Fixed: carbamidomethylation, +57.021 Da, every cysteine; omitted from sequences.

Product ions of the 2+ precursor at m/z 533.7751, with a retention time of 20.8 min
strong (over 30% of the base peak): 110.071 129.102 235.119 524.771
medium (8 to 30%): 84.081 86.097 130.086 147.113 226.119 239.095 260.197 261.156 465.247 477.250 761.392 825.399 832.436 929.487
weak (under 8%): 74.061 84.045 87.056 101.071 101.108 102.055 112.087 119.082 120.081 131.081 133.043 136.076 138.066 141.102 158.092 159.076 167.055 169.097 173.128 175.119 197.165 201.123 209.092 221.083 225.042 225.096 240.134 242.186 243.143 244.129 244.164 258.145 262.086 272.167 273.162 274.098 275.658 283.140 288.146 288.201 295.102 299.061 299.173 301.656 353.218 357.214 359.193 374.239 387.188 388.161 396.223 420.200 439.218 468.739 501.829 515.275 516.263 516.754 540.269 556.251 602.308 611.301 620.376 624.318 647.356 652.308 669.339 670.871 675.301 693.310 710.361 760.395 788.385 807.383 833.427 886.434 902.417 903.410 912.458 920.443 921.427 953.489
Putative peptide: HPANLCLNK
How sure: about even
Not ruled out: HPANICLNK (about even)
Neutral mass: 1065.536 Da
Fragment assignments, taking the likeliest candidate: y1-H2O = 129.102; H immonium = 110.071; precursor-H2O++ = 524.771; b2 = 235.119; y1 = 147.113; L/I immonium = 86.097; y8 = 929.487; K-NH3 immonium = 84.081; y8++ = 465.247; y7 = 832.436; y2 = 261.156; y1-NH3 = 130.086; y6 = 761.392; b3-H2O = 288.146; y2-NH3 = 244.129; internal PA-CO = 141.102; b8-NH3 = 903.410; b6 = 693.310; internal PA = 169.097; b5-NH3 = 516.263; N immonium = 87.056; b5-H2O = 515.275; b7-H2O = 788.385; C(cam) immonium = 133.043; b4 = 420.200; internal PAN = 283.140; internal PANLC = 556.251; b6-H2O = 675.301; b5-H2O++ = 258.145; y3 = 374.239; b8 = 920.443; y3-NH3 = 357.214; y2-H2O = 243.143; K immonium = 101.108; internal PANLCL = 669.339; b8-H2O = 902.417; internal PANL = 396.223; y5 = 647.356; y8-NH3 = 912.458; internal ANL = 299.173

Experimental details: Proteins were proteolysed with trypsin.